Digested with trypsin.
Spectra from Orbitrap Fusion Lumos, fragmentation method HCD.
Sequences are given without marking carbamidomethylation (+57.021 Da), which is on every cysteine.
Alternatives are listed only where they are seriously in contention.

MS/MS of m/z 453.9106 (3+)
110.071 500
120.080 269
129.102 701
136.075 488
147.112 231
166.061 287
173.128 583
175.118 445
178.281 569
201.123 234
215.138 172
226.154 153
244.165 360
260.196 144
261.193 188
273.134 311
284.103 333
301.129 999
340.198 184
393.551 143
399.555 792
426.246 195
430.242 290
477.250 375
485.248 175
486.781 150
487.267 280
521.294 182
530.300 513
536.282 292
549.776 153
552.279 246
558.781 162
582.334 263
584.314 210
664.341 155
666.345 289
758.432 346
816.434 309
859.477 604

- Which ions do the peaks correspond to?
  * 110.071 = imm. H
* 120.080 = imm. F
* 129.102 = y1-H2O
* 136.075 = imm. Y
* 147.112 = y1
* 173.128 = int. SL-CO
* 201.123 = int. SL
* 215.138 = int. LT
* 226.154 = y2-H2O
* 244.165 = y2
* 273.134 = a2
* 301.129 = b2
* 399.555 = y11^3
* 430.242 = y8^2
* 485.248 = b9^2
* 486.781 = y9^2
* 521.294 = y10-H2O^2
* 530.300 = y10^2
* 549.776 = b10-H2O^2
* 558.781 = b10^2
* 758.432 = y7
* 859.477 = y8

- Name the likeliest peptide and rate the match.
  YHSLTGGRPFPK
Chance of being right: 99%
Alternative assignments: nothing close